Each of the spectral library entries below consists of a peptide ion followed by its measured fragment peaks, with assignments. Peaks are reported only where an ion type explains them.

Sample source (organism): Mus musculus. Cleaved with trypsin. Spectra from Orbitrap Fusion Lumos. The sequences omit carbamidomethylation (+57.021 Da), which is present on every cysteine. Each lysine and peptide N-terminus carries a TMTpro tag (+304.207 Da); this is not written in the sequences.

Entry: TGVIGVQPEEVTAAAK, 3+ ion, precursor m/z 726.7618
101.07 : 17 (immonium Q)
145.10 : 5 (int(TA-CO))
157.10 : 8 (int(GV))
171.11 : 5 (int(IG))
173.09 : 5 (int(TA))
199.11 : 22 (int(PE-CO))
209.09 : 4 (int(PE-H2O))
227.10 : 53 (int(PE))
259.09 : 6 (int(EE))
305.22 : 12 (cleaved tag)
356.15 : 64 (int(PEE))
406.27 : 14 (b1)
451.32 : 56 (y1)
455.21 : 9 (int(PEEV))
463.29 : 14 (b2)
522.36 : 55 (y2)
534.36 : 20 (a3)
562.35 : 70 (b3)
593.40 : 50 (y3)
664.43 : 33 (y4)
675.44 : 51 (b4)
732.46 : 100 (b5)
765.48 : 33 (y5)
803.53 : 12 (a6)
831.53 : 62 (b6)
864.55 : 7 (y6)
931.60 : 9 (a7)
959.59 : 77 (b7)
Probability correct: 0.99

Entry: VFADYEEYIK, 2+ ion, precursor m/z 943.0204
120.08 : 13 (immonium F)
136.08 : 24 (immonium Y)
305.22 : 59 (cleaved tag)
376.29 : 52 (a1)
404.28 : 100 (b1)
451.32 : 71 (y1)
537.19 : 8 (int(DYEE))
551.35 : 28 (b2)
564.41 : 18 (y2)
622.39 : 21 (b3)
727.47 : 29 (y3)
737.42 : 65 (b4)
856.51 : 10 (y4)
872.49 : 12 (a5)
900.49 : 20 (b5)
1029.52 : 32 (b6)
1158.56 : 50 (b7)
1321.65 : 23 (b8)
1481.77 : 11 (y9)
Probability correct: 0.99

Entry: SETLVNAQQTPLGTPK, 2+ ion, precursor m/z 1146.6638
305.22 : 14 (cleaved tag)
392.25 : 22 (b1)
451.32 : 14 (y1)
521.29 : 18 (b2)
548.37 : 100 (y2)
594.34 : 9 (a3)
604.33 : 10 (b3-H2O)
622.33 : 38 (b3)
688.43 : 10 (y4-H2O)
706.44 : 19 (y4)
717.41 : 9 (b4-H2O)
735.43 : 50 (b4)
834.49 : 35 (b5)
916.58 : 38 (y6)
948.54 : 32 (b6)
1019.58 : 19 (b7)
Probability correct: 0.99

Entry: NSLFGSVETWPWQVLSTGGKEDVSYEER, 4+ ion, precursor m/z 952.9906
120.08 : 38 (immonium F)
136.08 : 13 (immonium Y)
159.09 : 100 (immonium W)
175.12 : 16 (y1)
229.12 : 13 (int(VE))
256.15 : 23 (int(WP-CO))
284.14 : 41 (int(WP))
304.16 : 9 (y2)
315.15 : 12 (int(WQ))
412.20 : 55 (int(PWQ))
419.25 : 9 (b1)
506.29 : 33 (b2)
511.27 : 12 (int(PWQV))
591.38 : 11 (a3)
619.38 : 72 (b3)
766.44 : 38 (b4)
782.38 : 28 (y6)
823.47 : 21 (b5)
880.93 : 15 (y13(2+))
892.49 : 37 (b6-H2O)
910.49 : 40 (b6)
937.49 : 10 (y14(2+))
987.02 : 11 (y15(2+))
991.58 : 11 (b7-H2O)
1009.57 : 21 (b7)
1051.06 : 11 (y16(2+))
1138.61 : 15 (b8)
1192.61 : 17 (y18(2+))
1221.65 : 26 (b9-H2O)
1239.67 : 15 (b9)
Probability correct: 0.99